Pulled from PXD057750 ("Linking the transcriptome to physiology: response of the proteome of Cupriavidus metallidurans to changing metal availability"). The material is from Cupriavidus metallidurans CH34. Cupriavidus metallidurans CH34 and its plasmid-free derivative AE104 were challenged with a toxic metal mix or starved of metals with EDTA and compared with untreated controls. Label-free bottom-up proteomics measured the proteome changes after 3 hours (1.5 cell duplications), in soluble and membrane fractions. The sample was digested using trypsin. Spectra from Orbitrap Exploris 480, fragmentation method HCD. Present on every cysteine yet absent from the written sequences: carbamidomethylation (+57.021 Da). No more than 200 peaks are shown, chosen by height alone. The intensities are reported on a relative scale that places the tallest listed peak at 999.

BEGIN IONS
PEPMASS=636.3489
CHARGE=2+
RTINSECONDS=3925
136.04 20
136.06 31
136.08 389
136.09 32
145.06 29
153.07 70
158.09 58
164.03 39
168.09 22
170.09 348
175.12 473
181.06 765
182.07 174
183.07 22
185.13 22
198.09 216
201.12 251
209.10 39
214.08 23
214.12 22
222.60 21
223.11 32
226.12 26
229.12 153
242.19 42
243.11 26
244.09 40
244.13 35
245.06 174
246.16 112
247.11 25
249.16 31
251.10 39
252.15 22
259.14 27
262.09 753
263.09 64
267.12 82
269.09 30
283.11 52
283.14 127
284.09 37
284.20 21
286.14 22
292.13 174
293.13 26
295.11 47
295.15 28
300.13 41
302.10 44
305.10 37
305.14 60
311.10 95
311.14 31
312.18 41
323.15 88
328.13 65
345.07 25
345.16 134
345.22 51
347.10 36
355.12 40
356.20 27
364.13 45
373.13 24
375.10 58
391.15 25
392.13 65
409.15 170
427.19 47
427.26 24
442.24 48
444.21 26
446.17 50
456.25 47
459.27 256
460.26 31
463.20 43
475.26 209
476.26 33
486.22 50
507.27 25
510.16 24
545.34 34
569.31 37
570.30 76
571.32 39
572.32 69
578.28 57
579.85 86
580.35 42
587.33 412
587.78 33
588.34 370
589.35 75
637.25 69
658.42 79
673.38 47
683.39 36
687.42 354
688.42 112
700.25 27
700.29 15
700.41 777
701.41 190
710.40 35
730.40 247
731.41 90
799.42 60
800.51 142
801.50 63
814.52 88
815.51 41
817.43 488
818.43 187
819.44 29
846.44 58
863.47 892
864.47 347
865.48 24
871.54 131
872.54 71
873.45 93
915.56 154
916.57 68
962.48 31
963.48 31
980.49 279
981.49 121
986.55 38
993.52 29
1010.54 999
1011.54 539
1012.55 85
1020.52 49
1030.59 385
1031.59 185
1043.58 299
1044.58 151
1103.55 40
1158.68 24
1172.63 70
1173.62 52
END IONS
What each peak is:
m/z 175.12: y1 +R
m/z 475.26: y5
m/z 588.34: y6 +I
m/z 687.42: y7 +V
m/z 800.51: y8 +L
m/z 871.54: y9 +A
m/z 986.55: y10 +D
m/z 1043.58: y11 +G
m/z 1172.63: y12 +E
m/z 229.12: b2 +VE
m/z 286.14: b3 +G
m/z 158.09: y1-NH3
m/z 259.14: y2-NH3
m/z 571.32: y6-NH3
m/z 427.26: y9-H2O^2
m/z 201.12: a2
m/z 476.26: y5+i
m/z 589.35: y6+i
m/z 688.42: y7+i
m/z 872.54: y9+i
m/z 1044.58: y11+i
First choice: VEGDALVIGAATR
P(correct): 99%
Calculated monoisotopic mass: 1270.6881 Da | Precursor mass error: -3.8 ppm | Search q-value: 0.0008 | Observed mass: 1270.683 Da | Stretches of unproven order: G9-T12